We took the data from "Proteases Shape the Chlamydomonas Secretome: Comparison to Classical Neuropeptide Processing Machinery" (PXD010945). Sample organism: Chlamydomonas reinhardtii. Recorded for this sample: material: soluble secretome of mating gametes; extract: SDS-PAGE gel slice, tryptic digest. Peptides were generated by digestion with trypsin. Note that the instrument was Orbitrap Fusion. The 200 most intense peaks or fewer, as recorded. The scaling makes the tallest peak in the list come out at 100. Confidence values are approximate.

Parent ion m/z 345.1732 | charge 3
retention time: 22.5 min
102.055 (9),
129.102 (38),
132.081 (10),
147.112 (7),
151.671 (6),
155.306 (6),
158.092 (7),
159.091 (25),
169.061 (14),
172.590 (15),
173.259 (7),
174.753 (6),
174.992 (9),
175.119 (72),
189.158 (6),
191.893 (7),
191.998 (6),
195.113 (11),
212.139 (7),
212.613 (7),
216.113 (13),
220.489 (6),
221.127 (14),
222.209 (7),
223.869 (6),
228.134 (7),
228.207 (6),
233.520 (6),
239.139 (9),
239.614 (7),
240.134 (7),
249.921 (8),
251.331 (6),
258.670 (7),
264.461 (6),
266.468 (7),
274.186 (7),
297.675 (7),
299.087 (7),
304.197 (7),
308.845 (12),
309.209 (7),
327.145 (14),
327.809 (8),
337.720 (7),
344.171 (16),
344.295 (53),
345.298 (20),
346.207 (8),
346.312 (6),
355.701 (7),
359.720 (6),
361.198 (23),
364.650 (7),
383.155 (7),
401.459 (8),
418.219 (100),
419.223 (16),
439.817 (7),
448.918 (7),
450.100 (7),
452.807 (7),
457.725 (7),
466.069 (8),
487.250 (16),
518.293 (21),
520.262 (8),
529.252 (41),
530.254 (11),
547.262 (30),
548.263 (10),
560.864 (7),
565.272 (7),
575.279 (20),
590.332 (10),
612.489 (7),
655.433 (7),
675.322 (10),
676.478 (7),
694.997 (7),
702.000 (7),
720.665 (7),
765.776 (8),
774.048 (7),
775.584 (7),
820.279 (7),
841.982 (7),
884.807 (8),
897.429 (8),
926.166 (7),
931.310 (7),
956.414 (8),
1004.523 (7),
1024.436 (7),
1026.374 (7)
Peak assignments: 175.119 y(1) +R | 361.198 y(2) +W | 418.219 y(3) +G | 547.262 y(4) +E | 675.322 y(6) +GA | 487.250 b(5) | 158.092 y(1)-NH3 | 172.590 y(2)-NH3++ | 529.252 y(4)-H2O | 457.725 y(8)-H2O++ | 212.139 b(2)-H2O | 102.055 immonium E | 159.091 immonium W | 419.223 y(3) iso1 | 530.254 y(4)-H2O iso1 | 548.263 y(4) iso1
Candidate: TKEGAEGWR [0.98]
Modified residues: none | Chemical formula: C44H68N14O15 | Calculated monoisotopic mass: 1032.4989 Da | Mass error: -1.0 ppm | Protein match: Uncharacterized protein (CHLRE_16g680700v5, A8J3W1) | Taxon: Chlamydomonas reinhardtii | Neutral mass: 1032.498 Da | Residues whose order the peaks leave open: T1-E3, G4-A5